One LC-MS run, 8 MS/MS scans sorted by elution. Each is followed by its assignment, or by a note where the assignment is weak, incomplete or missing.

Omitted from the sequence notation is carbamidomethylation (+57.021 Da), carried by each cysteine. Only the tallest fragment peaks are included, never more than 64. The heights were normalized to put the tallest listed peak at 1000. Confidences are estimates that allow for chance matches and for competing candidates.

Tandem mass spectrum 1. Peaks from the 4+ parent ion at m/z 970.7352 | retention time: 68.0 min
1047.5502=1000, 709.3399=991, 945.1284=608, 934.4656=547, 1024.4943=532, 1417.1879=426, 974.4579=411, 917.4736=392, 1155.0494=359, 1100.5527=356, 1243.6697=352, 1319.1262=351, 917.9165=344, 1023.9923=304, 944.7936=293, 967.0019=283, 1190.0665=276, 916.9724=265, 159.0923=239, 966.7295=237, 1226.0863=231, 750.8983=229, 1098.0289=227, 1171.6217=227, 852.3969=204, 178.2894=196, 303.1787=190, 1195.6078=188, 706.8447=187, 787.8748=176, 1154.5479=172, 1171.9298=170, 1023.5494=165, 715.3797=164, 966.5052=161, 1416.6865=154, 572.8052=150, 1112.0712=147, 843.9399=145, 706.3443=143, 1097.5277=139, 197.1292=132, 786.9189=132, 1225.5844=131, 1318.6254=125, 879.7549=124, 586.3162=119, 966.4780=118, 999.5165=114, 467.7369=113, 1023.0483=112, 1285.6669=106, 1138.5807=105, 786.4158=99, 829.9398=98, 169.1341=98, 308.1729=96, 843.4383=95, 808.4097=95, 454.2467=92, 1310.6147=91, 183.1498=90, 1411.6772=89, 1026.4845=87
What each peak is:
| m/z | ion |
|---|---|
| 303.18 | y2 |
| 709.34 | y6 |
| 808.41 | y7 |
| 1026.48 | y9 |
| 1411.68 | y14 |
| 706.34 | y14(2+) |
| 787.87 | y15(2+) |
| 852.40 | y16(2+) |
| 917.92 | y17(2+) |
| 974.46 | y18(2+) |
| 1023.99 | y19(2+) |
| 1097.53 | y20(2+) |
| 1154.55 | y21(2+) |
| 1190.07 | y22(2+) |
| 1225.58 | y23(2+) |
| 1318.63 | y24(2+) |
| 1416.69 | y26(2+) |
| 944.79 | y26(3+) |
| 308.17 | b3 |
| 934.47 | b9 |
| 467.74 | b9(2+) |
| 1047.55 | b10 |
| 572.81 | b11(2+) |
| 1243.67 | b12 |
| 715.38 | b13(2+) |
| 750.90 | b14(2+) |
| 786.42 | b15(2+) |
| 843.44 | b16(2+) |
| 916.97 | b17(2+) |
| 966.51 | b18(2+) |
| 1023.05 | b19(2+) |
| 169.13 | internal PV-CO |
| 197.13 | internal PV |
| 454.25 | internal PVWA |
| 159.09 | imm(W) |
| 706.84 | y14(2+)+i |
| 786.92 | b15(2+)+i |
| 843.94 | b16(2+)+i |
| 917.47 | b17(2+)+i |
| 945.13 | y26(3+)+i |
| 967.00 | b18(2+)+i |
| 1023.55 | b19(2+)+i |
| 1024.49 | y19(2+)+i |
| 1098.03 | y20(2+)+i |
| 1155.05 | y21(2+)+i |
| 1226.09 | y23(2+)+i |
| 1319.13 | y24(2+)+i |
| 1417.19 | y26(2+)+i |
Candidates:
  AVHPLTGEEIPVWAANFVLMEYGTGAVM[Oxidation]AVPGHDQR picked at isotope +1, probability 0.90
Calculated mass: 3877.8920 Da; Taxon: Escherichia coli; Order not fixed by the main ion series: A1-H3, P4-E9, G23-V27, M28-A29, P31-D34, Q35-R36

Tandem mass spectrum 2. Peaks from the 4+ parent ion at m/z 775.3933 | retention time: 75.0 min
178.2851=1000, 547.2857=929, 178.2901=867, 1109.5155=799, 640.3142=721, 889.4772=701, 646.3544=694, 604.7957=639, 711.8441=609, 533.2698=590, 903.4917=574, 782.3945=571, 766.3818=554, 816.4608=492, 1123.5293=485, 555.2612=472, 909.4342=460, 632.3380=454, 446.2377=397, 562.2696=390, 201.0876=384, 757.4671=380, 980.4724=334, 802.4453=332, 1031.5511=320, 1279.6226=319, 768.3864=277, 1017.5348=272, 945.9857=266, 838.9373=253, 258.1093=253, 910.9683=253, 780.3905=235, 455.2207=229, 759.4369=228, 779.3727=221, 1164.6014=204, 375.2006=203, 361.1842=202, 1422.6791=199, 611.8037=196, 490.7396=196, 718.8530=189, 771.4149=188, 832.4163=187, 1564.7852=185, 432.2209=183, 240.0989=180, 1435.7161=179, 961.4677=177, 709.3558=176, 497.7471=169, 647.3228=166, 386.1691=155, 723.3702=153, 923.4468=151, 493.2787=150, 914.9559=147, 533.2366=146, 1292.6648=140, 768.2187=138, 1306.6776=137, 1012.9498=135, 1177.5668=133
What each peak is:
| m/z | ion |
|---|---|
| 375.20 | y3 |
| 446.24 | y4 |
| 547.29 | y5 |
| 646.35 | y6 |
| 759.44 | y7 |
| 816.46 | y8 |
| 903.49 | y9 |
| 1031.55 | y10 |
| 1306.68 | y12 |
| 1435.72 | y13 |
| 782.39 | y14(2+) |
| 838.94 | y15(2+) |
| 945.99 | y17(2+) |
| 493.28 | b4 |
| 709.36 | b6 |
| 780.39 | b7 |
| 909.43 | b8 |
| 455.22 | b8(2+) |
| 980.47 | b9 |
| 490.74 | b9(2+) |
| 1109.52 | b10 |
| 555.26 | b10(2+) |
| 604.80 | b11(2+) |
| 1279.62 | b12 |
| 640.31 | b12(2+) |
| 1422.68 | b13 |
| 711.84 | b13(2+) |
| 768.39 | b14(2+) |
| 832.42 | b15(2+) |
| 201.09 | internal EA |
| 240.10 | internal QE-H2O |
| 258.11 | internal QE |
| 386.17 | internal QEQ |
| 533.24 | internal QEQF |
Candidates:
  HEIISEAEAEVAE[Methyl]IQEQFQSGLVTAGE[Methyl]R, probability 0.50
  HEIISEAEAEVAE[Methyl]IQE[Methyl]QFQSGLVTAGER, probability 0.30
  other, probability 0.20

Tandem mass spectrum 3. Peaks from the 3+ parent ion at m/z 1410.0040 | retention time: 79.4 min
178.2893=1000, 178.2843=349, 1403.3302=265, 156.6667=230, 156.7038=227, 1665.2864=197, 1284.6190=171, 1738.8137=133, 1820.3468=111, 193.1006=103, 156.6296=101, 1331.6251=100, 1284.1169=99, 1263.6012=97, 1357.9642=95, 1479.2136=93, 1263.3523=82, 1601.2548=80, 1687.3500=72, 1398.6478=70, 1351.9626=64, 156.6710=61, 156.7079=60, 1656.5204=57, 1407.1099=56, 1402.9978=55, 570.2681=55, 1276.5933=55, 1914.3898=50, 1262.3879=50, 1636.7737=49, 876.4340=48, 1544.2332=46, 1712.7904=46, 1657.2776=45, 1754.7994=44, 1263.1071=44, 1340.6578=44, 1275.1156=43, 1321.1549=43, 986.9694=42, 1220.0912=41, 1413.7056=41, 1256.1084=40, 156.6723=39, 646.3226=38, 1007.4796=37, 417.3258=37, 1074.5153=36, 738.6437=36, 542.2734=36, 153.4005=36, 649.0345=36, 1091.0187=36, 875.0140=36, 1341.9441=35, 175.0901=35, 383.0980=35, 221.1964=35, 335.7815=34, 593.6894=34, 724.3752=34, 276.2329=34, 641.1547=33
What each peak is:
| m/z | ion |
|---|---|
| 1413.71 | y13 |
| 1220.09 | y22(2+) |
| 1284.12 | y24(2+) |
| 1340.66 | y25(2+) |
| 1544.23 | y28(2+) |
| 1601.25 | y29(2+) |
| 1636.77 | y30(2+) |
| 1665.29 | y31(2+) |
| 1738.81 | y32(2+) |
| 1820.35 | y33(2+) |
| 1754.80 | b33(2+) |
| 1275.12 | y24-H2O(2+) |
| 570.27 | b6-H2O |
| 1284.62 | y24(2+)+i |
Candidates:
  GVSGTWYFGANMEFIGATMQQTVHAEQSAISHAWLSGEK picked at isotope +1, probability 0.90
Calculated mass: 4225.9626 Da; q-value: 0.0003; Taxon: Escherichia coli; Order not fixed by the main ion series: G1-W6, M12-F14, G16-A17, T18-E26, Q27-A33, W34-K39

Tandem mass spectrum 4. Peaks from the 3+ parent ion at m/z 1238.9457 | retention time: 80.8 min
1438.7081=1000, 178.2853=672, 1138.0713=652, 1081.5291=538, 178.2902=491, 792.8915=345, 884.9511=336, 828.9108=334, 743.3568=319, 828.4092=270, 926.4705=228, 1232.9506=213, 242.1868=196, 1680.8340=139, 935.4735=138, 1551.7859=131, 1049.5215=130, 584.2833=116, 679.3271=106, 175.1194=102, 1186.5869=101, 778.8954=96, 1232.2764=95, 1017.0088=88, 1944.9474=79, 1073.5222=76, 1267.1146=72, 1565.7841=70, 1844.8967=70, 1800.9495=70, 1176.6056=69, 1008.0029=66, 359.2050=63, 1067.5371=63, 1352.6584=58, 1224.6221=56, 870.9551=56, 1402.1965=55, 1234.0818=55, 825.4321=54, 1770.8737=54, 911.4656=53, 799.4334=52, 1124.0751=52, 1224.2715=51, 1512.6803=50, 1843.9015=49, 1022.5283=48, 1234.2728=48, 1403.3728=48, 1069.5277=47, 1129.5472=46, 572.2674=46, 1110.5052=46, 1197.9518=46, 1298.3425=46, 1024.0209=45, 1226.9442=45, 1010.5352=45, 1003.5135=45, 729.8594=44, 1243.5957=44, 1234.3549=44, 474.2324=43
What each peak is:
| m/z | ion |
|---|---|
| 175.12 | y1 |
| 584.28 | y4 |
| 911.47 | y7 |
| 1010.54 | y8 |
| 1438.71 | y12 |
| 1551.79 | y13 |
| 1680.83 | y14 |
| 1843.90 | y15 |
| 1944.95 | y16 |
| 1049.52 | b9 |
| 1186.59 | b10 |
| 1243.60 | b11 |
| 679.33 | b12(2+) |
| 743.36 | b13(2+) |
| 792.89 | b14(2+) |
| 828.41 | b15(2+) |
| 884.95 | b16(2+) |
| 935.47 | b17(2+) |
| 1017.01 | b18(2+) |
| 1081.53 | b19(2+) |
| 1138.07 | b20(2+) |
| 926.47 | b17-H2O(2+) |
| 1008.00 | b18-H2O(2+) |
| 1232.28 | p-H2O(3+) |
| 828.91 | b15(2+)+i |
| 1844.90 | y15+i |
Candidates:
  RGVQTNMVYHGNQVALTYEIPMAEVVLDFFDR picked at isotope +2, probability 0.90
Calculated mass: 3711.8178 Da; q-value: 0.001; Taxon: Escherichia coli; Order not fixed by the main ion series: R1-Y9, P21-E24, V26-D28, F29-D31

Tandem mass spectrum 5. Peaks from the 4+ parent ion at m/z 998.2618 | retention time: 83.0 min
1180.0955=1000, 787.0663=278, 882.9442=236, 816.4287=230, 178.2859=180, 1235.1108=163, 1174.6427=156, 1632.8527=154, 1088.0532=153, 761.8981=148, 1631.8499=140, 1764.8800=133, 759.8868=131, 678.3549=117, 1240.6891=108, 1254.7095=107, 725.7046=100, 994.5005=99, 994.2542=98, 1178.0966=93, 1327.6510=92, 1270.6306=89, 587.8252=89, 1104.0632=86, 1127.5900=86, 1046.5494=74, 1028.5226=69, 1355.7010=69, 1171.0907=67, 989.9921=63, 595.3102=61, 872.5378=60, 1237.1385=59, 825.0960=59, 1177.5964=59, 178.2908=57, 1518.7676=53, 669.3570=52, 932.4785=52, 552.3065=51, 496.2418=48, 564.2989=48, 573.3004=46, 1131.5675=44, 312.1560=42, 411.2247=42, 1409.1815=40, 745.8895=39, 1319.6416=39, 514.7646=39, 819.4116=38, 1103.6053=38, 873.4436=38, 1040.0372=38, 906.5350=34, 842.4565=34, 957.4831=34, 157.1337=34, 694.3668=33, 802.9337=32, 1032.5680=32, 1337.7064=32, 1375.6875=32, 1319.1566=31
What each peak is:
| m/z | ion |
|---|---|
| 573.30 | y5 |
| 816.43 | y7 |
| 873.44 | y8 |
| 1764.88 | y17 |
| 882.94 | y17(2+) |
| 932.48 | y18(2+) |
| 989.99 | y19(2+) |
| 1088.05 | y21(2+) |
| 725.70 | y21(3+) |
| 1131.57 | y22(2+) |
| 1180.10 | y23(2+) |
| 787.07 | y23(3+) |
| 1375.69 | y26(2+) |
| 842.46 | b8 |
| 957.48 | b9 |
| 1028.52 | b10 |
| 514.76 | b10(2+) |
| 1127.59 | b11 |
| 564.30 | b11(2+) |
| 1355.70 | b13 |
| 678.35 | b13(2+) |
| 1518.77 | b14 |
| 759.89 | b14(2+) |
| 1631.85 | b15 |
| 1171.09 | y23-H2O(2+) |
| 312.16 | internal PVD |
| 411.22 | internal PVDV |
| 496.24 | internal PSPVD |
| 595.31 | internal PSPVDV |
| 1632.85 | b15+i |
Candidates:
  NKGVQAMLDAVIDYLPSPVDVPAIN[Ammonia-loss]GILDDGKDTPAER, probability 0.35
  other, probability 0.65

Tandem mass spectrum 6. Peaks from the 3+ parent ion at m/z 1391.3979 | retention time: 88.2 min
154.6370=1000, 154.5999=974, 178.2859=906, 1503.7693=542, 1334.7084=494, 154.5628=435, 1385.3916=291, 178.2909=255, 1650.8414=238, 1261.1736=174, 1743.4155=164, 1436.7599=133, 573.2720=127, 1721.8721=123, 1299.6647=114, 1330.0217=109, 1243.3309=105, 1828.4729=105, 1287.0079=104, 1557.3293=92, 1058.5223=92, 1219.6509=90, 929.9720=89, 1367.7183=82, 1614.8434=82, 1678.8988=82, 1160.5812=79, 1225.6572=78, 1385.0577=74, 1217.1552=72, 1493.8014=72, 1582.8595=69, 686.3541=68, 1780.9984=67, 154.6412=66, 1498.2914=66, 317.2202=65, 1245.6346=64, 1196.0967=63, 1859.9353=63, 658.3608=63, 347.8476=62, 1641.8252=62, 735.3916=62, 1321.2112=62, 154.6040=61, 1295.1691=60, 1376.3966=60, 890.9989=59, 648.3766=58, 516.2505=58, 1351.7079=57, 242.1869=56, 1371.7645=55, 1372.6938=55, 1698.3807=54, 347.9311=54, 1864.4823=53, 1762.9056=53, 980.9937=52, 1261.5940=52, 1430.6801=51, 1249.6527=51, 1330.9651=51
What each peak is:
| m/z | ion |
|---|---|
| 317.22 | y3 |
| 648.38 | y6 |
| 1503.77 | y14 |
| 1650.84 | y15 |
| 1721.87 | y16 |
| 929.97 | y17(2+) |
| 1160.58 | y22(2+) |
| 1196.10 | y23(2+) |
| 1245.63 | y24(2+) |
| 1295.17 | y25(2+) |
| 1351.71 | y26(2+) |
| 1436.76 | y28(2+) |
| 1557.33 | y30(2+) |
| 1614.84 | y31(2+) |
| 1678.90 | y32(2+) |
| 1743.42 | y33(2+) |
| 1828.47 | y35(2+) |
| 516.25 | b5 |
| 573.27 | b6 |
| 686.35 | b7 |
| 1058.52 | b10 |
| 1299.66 | b12 |
| 735.39 | b14(2+) |
| 1582.86 | b15 |
| 1781.00 | b17 |
| 891.00 | b17(2+) |
| 1225.66 | b24(2+) |
| 1261.17 | b25(2+) |
| 1334.71 | b26(2+) |
| 1641.83 | b32(2+) |
| 1698.38 | b33(2+) |
| 242.19 | y2-H2O |
| 1217.16 | b24-NH3(2+) |
| 658.36 | a7 |
| 1385.06 | p-H2O(3+) |
| 1385.39 | p-NH3(3+) |
Candidates:
  AIEMAGIEKDQIGLIVVATTSATHAFPSAACQIQSMLGIK picked at isotope +1, probability 0.99
Calculated mass: 4170.1527 Da; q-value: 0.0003; Taxon: Escherichia coli; Order not fixed by the main ion series: A1-A5, Q11-I12, G13-L14, T19-T23, P27-Q32, S35-L37, G38-K40

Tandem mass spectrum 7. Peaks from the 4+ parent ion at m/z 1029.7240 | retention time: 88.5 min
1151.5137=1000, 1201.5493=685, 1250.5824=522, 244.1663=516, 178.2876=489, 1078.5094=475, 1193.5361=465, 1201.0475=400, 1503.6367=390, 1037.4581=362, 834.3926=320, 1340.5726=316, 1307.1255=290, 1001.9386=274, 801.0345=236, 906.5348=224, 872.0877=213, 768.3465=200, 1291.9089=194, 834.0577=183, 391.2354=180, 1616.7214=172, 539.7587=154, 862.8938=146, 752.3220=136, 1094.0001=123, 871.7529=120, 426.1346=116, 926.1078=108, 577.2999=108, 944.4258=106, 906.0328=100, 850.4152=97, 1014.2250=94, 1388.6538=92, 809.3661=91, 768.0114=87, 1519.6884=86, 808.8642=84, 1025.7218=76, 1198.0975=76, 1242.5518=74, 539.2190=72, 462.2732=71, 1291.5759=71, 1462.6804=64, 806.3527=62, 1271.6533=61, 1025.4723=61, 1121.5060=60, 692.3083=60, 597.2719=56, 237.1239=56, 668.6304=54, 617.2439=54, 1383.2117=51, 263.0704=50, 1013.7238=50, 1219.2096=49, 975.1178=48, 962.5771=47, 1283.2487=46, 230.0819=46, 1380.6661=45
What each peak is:
| m/z | ion |
|---|---|
| 244.17 | y2 |
| 391.24 | y3 |
| 462.27 | y4 |
| 577.30 | y5 |
| 850.42 | y7 |
| 1078.51 | y9 |
| 539.76 | y9(2+) |
| 1193.54 | y10 |
| 597.27 | y10(2+) |
| 1340.57 | y11 |
| 1503.64 | y12 |
| 752.32 | y12(2+) |
| 1616.72 | y13 |
| 808.86 | y13(2+) |
| 1121.51 | b10 |
| 806.35 | b14(2+) |
| 862.89 | b15(2+) |
| 944.43 | b16(2+) |
| 1001.94 | b17(2+) |
| 1037.46 | b18(2+) |
| 1094.00 | b19(2+) |
| 1151.51 | b20(2+) |
| 768.01 | b20(3+) |
| 1201.05 | b21(2+) |
| 801.03 | b21(3+) |
| 1250.58 | b22(2+) |
| 834.06 | b22(3+) |
| 1307.13 | b23(2+) |
| 871.75 | b23(3+) |
| 1388.65 | b24(2+) |
| 926.11 | b24(3+) |
| 975.12 | b25(3+) |
| 1519.69 | b26(2+) |
| 1242.55 | b32(3+) |
| 1291.58 | b33(3+) |
| 237.12 | a2 |
| 1013.72 | p-CH4SO(4+) |
| 1025.47 | p-NH3(4+) |
| 263.07 | internal M[Oxidation]D |
| 426.13 | internal YM[Oxidation]D |
| 539.22 | internal LYM[Oxidation]D |
| 617.24 | internal PMCLD |
| 768.35 | b20(3+)+i |
| 809.37 | y13(2+)+i |
| 834.39 | b22(3+)+i |
| 872.09 | b23(3+)+i |
| 1025.72 | p-NH3(4+)+i |
| 1201.55 | b21(2+)+i |
| 1291.91 | b33(3+)+i |
Candidates:
  TYLN[Ammonia-loss]GDHVTHPDFMLYDALDVVLYM[Oxidation]DPMCLDAFPK, probability 0.55
  other, probability 0.45

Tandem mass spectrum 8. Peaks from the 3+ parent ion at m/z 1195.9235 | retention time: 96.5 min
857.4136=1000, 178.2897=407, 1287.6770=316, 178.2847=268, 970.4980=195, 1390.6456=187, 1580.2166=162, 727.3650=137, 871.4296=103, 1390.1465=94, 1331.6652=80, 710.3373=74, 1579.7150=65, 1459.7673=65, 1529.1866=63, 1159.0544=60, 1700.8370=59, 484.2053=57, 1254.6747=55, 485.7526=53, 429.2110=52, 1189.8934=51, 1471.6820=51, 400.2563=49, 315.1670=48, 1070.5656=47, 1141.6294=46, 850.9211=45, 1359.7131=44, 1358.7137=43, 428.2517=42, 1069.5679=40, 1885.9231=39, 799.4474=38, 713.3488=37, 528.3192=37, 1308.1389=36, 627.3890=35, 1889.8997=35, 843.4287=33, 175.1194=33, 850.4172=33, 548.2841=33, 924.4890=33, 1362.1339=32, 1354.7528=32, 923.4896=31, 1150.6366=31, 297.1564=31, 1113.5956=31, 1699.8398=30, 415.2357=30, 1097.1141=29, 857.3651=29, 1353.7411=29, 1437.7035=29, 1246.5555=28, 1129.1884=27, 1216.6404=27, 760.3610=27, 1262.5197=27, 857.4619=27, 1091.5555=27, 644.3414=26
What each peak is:
| m/z | ion |
|---|---|
| 175.12 | y1 |
| 760.36 | y7 |
| 857.41 | y8 |
| 429.21 | y8(2+) |
| 970.50 | y9 |
| 485.75 | y9(2+) |
| 1069.57 | y10 |
| 1216.64 | y11 |
| 1331.67 | y12 |
| 1699.84 | y16 |
| 850.42 | y16(2+) |
| 1437.70 | y27(2+) |
| 924.49 | b9 |
| 1354.75 | b13 |
| 484.21 | internal PDGVD |
| 850.92 | y16(2+)+i |
| 1070.57 | y10+i |
| 1700.84 | y16+i |
Candidates:
  EANNLGIP[Oxidation]VFAIVDTNSDPDGVDFVIPGNDDAIR, probability 0.30
  other, probability 0.70

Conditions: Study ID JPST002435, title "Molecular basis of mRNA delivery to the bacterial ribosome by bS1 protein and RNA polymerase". Sample species: Escherichia coli. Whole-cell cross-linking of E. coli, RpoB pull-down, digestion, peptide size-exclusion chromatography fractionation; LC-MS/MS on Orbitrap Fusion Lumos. Recorded for this sample: fraction: peptide SEC fraction 5. Proteins were digested with trypsin. For these measurements the instrument was Orbitrap Fusion Lumos and fragmentation was done by HCD.